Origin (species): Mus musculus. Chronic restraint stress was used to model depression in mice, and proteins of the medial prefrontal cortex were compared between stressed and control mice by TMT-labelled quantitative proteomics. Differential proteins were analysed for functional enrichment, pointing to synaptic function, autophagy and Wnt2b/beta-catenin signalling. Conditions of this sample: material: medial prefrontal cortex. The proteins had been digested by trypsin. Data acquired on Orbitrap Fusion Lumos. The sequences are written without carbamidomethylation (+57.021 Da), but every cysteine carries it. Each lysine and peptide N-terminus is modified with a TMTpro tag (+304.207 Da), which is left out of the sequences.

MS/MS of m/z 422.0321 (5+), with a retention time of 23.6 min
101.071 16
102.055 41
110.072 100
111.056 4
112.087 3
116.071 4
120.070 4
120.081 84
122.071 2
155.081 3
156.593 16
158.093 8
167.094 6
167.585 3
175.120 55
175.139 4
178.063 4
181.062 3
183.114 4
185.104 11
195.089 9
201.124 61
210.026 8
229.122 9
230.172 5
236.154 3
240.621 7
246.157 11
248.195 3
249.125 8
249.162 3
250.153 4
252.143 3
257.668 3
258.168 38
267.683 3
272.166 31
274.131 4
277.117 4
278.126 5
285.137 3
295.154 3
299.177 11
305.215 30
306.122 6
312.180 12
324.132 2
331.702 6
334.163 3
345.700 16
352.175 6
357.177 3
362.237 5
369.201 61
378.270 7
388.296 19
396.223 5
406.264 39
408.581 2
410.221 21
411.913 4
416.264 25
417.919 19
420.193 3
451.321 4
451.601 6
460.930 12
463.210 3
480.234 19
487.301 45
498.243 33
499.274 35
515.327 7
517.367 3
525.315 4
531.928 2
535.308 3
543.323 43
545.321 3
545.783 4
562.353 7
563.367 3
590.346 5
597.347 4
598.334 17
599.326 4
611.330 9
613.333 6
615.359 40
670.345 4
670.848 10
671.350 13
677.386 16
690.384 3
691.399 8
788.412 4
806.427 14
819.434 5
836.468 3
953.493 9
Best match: THFEKEDLEGHR
Est. probability: 99%
Precursor error: +4.3 ppm
Cleavages seen: 11 of 11
Source protein: Sodium-driven chloride bicarbonate exchanger (Slc4a10, Q5DTL9)
Location: 35-46
Taxon: Mus musculus
Stretches of unproven order: none
Fragment ions: 110.072 is imm(H) | 120.081 is imm(F) | 369.201 is y3 | 175.120 is y1 | 543.323 is b2 | 102.055 is imm(E) | 406.264 is b1 | 499.274 is b7³⁺ | 498.243 is y4 | 272.166 is b2²⁺ | 305.215 is tag ion | 410.221 is b4²⁺ | 480.234 is y4-H2O | 417.919 is b5³⁺ | 156.593 is y2²⁺ | 677.386 is int(KED) | 345.700 is b3²⁺ | 806.427 is int(EKED) | 460.930 is b6³⁺ | 312.180 is y2 | 185.104 is y3²⁺ | 195.089 is int(GH) | 611.330 is y5 | 249.125 is int(FE-CO) | 691.399 is int(EKE) | 158.093 is y1-NH3 | 378.270 is a1 | 515.327 is a2 | 562.353 is int(EK) | 240.621 is y4-H2O²⁺ | 352.175 is y3-NH3 | 167.094 is int(GH-CO) | 306.122 is int(EGH-H2O) | 819.434 is b4 | 525.315 is b2-H2O | 277.117 is int(FE) | 112.087 is imm(R-NH3) | 295.154 is y2-NH3 | 285.137 is int(HF) | 324.132 is int(EGH)